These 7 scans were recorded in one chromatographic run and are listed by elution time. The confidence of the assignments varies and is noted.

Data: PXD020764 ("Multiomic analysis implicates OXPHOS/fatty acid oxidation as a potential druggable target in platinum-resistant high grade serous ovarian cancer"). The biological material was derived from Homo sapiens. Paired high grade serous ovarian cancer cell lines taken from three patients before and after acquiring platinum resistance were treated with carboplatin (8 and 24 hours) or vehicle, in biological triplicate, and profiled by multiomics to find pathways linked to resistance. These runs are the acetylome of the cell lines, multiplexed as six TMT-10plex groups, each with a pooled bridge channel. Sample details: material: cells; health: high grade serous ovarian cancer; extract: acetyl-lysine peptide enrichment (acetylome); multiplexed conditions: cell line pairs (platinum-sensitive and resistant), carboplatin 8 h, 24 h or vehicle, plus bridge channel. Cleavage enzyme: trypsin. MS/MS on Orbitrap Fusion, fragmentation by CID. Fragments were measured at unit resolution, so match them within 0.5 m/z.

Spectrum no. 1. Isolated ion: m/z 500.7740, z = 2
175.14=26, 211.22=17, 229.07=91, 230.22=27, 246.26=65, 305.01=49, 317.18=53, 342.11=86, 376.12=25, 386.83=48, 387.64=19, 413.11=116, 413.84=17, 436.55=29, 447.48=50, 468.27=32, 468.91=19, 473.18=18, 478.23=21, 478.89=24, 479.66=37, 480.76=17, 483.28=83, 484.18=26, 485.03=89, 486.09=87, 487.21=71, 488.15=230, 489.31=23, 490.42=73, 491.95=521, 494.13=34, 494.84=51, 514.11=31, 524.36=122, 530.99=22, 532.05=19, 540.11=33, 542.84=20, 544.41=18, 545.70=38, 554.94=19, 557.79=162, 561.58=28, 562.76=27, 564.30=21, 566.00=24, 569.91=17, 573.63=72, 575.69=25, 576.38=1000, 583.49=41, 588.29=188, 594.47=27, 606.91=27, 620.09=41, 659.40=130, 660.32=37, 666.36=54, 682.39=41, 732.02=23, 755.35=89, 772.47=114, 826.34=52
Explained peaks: no ion series assigned
Rank 1: unassigned

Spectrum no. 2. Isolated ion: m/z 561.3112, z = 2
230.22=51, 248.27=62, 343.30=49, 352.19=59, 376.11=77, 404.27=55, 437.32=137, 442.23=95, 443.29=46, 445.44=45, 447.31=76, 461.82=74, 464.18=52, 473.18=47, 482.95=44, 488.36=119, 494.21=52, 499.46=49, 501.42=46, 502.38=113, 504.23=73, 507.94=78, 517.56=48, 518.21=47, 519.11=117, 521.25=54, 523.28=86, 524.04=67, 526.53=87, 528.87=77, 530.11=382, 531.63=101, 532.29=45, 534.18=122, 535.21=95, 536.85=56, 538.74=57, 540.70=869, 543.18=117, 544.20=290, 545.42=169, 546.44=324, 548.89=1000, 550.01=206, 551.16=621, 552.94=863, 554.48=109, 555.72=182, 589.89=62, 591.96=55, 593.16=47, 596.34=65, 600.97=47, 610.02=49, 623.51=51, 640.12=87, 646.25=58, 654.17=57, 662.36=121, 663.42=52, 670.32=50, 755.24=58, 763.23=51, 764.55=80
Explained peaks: no ion series assigned
Rank 1: no peptide assigned

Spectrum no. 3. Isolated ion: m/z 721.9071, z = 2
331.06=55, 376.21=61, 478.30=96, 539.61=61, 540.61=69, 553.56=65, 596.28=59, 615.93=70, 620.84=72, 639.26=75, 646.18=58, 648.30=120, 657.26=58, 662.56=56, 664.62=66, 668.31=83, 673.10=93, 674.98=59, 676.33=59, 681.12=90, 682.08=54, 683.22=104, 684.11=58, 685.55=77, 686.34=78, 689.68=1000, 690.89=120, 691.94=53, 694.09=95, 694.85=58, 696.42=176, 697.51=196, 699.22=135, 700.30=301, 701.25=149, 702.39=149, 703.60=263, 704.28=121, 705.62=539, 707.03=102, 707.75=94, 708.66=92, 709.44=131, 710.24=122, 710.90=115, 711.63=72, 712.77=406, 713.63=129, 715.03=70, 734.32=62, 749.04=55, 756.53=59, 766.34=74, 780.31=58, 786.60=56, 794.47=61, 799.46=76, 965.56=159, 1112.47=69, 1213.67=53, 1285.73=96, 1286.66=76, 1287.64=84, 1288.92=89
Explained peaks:
376.21 y1
596.28 y3
965.56 y8
1112.47 y9
331.06 b1
478.30 b2
712.77 parent-H2O++
Rank 1: [TMT6plex]-TFPASGGGYK[TMT6plex]
Est. probability: 80%
Next best: none of these [20%]

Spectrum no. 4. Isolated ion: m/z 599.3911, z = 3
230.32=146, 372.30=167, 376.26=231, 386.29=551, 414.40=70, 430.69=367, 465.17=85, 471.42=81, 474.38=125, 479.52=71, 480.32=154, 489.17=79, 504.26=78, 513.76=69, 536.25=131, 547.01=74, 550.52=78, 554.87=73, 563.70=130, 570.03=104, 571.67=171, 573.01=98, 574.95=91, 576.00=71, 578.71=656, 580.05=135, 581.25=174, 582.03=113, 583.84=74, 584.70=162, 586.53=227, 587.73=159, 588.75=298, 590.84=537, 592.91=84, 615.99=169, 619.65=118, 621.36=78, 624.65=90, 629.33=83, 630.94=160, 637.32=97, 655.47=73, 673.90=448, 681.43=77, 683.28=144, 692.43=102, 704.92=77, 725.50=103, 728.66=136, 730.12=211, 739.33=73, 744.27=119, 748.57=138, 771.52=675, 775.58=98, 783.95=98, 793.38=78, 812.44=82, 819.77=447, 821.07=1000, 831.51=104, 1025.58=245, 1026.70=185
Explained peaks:
621.36 y4
831.51 y6
465.17 y7++
1025.58 y8
692.43 y9++
748.57 y10++
414.40 b2
771.52 b3
588.75 b7++
673.90 b8++
730.12 b9++
474.38 b5-H2O++
386.29 a2 or b3++
1026.70 y8 isotope
Rank 1: [TMT6plex]-ALK[TMT6plex]PPPIK[Acetyl]LYR
Est. probability: 80%
Next best: none of these [20%]

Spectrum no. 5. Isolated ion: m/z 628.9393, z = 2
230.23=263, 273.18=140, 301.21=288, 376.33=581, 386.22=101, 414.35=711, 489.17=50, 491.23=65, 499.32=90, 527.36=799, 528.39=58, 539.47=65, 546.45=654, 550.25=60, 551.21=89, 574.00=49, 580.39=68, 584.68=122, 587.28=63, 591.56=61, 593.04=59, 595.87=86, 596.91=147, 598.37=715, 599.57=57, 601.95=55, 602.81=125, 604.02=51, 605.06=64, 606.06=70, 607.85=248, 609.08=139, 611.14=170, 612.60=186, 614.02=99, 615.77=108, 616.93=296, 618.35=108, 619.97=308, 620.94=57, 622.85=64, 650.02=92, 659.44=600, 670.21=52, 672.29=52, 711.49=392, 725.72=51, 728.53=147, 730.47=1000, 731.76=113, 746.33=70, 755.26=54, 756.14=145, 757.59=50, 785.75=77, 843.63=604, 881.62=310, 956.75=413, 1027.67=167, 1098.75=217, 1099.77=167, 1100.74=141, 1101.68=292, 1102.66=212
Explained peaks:
376.33 y1
546.45 y2
659.44 y3
730.47 y4
843.63 y5
956.75 y6
301.21 b1
414.35 b2
527.36 b3
598.37 b4
711.49 b5
881.62 b6
580.39 b4-H2O
273.18 a1
386.22 a2
499.32 a3
619.97 parent-H2O++
Rank 1: [TMT6plex]-ALLALK[Acetyl]K[TMT6plex]
Est. probability: 90%
Next best: [TMT6plex]-ALIALK[Acetyl]K[TMT6plex] [5%]
Formula: C54[13C]8H111N11[15N]2O13
Theoretical neutral mass: 1255.8633 Da
Error: +0.6 ppm

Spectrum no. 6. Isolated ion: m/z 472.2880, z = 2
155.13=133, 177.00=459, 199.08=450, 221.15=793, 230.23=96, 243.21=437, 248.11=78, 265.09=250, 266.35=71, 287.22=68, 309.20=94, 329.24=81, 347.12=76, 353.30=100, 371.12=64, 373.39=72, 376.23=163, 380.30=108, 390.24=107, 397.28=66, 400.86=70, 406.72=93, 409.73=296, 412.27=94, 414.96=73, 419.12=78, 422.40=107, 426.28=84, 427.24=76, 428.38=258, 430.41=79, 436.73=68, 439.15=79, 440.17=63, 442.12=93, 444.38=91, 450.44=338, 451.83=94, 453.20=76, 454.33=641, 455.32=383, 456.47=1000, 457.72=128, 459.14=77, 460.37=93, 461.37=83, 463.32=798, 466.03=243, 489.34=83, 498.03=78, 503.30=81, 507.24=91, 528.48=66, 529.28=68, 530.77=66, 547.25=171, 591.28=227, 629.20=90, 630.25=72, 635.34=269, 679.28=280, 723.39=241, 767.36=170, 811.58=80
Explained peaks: no ion series assigned
Rank 1: no confident match

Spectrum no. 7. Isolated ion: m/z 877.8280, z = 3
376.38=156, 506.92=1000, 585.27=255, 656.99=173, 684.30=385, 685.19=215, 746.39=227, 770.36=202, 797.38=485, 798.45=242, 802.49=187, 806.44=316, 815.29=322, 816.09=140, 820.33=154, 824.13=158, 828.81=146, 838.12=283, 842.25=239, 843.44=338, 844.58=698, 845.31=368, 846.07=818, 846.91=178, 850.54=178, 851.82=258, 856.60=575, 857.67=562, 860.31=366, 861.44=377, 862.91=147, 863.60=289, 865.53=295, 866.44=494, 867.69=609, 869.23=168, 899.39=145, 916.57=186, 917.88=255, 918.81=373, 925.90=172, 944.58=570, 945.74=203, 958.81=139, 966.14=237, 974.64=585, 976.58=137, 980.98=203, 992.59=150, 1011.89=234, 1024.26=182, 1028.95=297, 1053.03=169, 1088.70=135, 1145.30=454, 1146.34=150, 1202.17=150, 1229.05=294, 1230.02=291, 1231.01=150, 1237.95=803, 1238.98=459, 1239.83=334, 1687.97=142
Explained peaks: no ion series assigned
Rank 1: no reliable match